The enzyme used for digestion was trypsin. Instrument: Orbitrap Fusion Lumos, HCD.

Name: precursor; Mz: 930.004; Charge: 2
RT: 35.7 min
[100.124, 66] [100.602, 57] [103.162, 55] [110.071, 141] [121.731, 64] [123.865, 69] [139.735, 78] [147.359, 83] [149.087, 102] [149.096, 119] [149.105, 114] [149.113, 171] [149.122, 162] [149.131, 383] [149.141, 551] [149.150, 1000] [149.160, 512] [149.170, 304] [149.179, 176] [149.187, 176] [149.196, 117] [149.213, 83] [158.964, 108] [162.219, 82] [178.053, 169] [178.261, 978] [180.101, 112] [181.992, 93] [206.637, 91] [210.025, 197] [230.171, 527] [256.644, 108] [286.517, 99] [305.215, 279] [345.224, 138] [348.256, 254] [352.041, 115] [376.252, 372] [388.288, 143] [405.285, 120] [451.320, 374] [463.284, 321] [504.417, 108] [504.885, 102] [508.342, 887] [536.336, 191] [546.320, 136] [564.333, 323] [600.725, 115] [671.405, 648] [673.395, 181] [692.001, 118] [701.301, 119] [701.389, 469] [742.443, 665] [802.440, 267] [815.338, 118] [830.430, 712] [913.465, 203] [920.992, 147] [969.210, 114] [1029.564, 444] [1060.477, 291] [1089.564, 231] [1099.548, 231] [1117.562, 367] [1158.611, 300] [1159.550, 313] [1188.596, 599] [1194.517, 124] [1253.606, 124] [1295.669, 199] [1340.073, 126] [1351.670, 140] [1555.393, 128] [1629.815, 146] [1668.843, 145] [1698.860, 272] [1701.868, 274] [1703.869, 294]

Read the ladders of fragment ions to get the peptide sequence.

The neutral mass is 1857.993 Da for the 2+ precursor at m/z 930.004.

y series read C-terminus first; origin at water plus a proton (19.018):
y1 451.320: +432.302 = K(+304.21)
y2 508.342: +57.022 = G
y3 671.405: +163.063 = Y
y4 742.443: +71.038 = A
y6 1029.564: +287.121 = possibly T + W (order not shown)
y7 1158.611: +129.047 = E
y8 1295.669: +137.058 = H
Subtract the last y ion from the whole peptide (MH+): 563.33 = an open gap

b ladder from the N-terminus, baseline proton = 1.007:
b1 376.252: +375.245 = A with the terminal +304.21
b2 463.284: +87.032 = S
b3 564.333: +101.049 = T
b4 701.389: +137.056 = H
b5 830.430: +129.041 = E
b7 1117.562: +287.132 = possibly M + R, or T + W (order not shown)
b8 1188.596: +71.034 = A
b9 1351.670: +163.074 = Y
Subtracting water and the last b ion from MH+: 489.32 = possibly G + K(+304.21) (order not shown)

Reading, N- to C-terminus: [+304.2071]-ASTHE{287.132}AYGK[+304.2071] (unresolved stretches are given as masses).

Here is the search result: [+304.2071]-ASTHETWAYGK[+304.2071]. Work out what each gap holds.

- TW: calculated 287.127, observed 287.132
The whole peptide comes to 1857.987 Da, against 1857.993 measured.

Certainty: near certain, 99%
Fragment ions:
451.320: y1
508.342: y2
671.405: y3
742.443: y4
1029.564: y6
1158.611: y7
1295.669: y8
376.252: b1
463.284: b2
564.333: b3
701.389: b4
830.430: b5
1117.562: b7
1188.596: b8
1351.670: b9
546.320: b3-18
913.465: b6-18
1099.548: b7-18
348.256: a1
536.336: a3
673.395: a4
802.440: a5
1089.564: a7
920.992: parent-18^2+
110.071: imm. H
305.215: cleaved tag